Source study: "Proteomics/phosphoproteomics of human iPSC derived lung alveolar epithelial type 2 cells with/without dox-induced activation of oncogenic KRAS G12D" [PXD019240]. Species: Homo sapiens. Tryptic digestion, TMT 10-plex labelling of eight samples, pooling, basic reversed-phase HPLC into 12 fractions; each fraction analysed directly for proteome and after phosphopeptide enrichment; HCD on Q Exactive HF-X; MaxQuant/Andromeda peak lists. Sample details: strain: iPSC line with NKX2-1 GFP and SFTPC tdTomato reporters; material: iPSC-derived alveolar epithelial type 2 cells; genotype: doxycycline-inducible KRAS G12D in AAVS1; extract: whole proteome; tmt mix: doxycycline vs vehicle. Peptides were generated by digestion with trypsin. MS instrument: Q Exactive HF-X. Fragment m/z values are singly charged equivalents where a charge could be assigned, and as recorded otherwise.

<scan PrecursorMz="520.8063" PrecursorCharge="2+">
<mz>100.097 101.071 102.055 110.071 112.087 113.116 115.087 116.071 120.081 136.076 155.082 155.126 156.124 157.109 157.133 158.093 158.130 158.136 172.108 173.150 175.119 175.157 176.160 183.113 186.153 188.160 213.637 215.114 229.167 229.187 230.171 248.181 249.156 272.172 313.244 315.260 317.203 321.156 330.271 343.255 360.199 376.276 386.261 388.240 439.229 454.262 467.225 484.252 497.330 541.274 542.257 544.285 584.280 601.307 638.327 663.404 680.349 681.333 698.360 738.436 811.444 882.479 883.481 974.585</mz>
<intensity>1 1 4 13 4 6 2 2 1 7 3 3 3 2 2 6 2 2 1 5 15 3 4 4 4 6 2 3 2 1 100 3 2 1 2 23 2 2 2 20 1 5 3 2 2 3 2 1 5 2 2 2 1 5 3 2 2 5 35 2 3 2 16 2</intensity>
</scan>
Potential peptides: {"(tmt)-LPGPSGAGR": "almost certain"}
PTMs: a TMT 6/10/11-plex tag on the N-terminus; Calculated monoisotopic mass: 1039.5977 Da; Share of listed intensity explained: 62%; Protein: Acid sphingomyelinase-like phosphodiesterase 3b (SMPDL3B, Q92485); Position in protein: 180-188; Organism: Homo sapiens; Precursor neutral mass: 1039.598 Da; Residues the ladder does not order: P4-S5, A7-G8
What each peak is: 230.171 intact tag | 698.360 y8 | 315.260 a1 | 343.255 b1 | 175.119 y1 | 158.093 y1-NH3 | 497.330 b3 | 601.307 y7 | 681.333 y8-NH3 | 112.087 imm R-NH3 | 215.114 y2-NH3 | 544.285 y6 | 663.404 b5-H2O | 467.225 internal-PGPSGA | 738.436 b6 | 157.109 y1-H2O | 680.349 y8-H2O | 360.199 y4 | 584.280 y7-NH3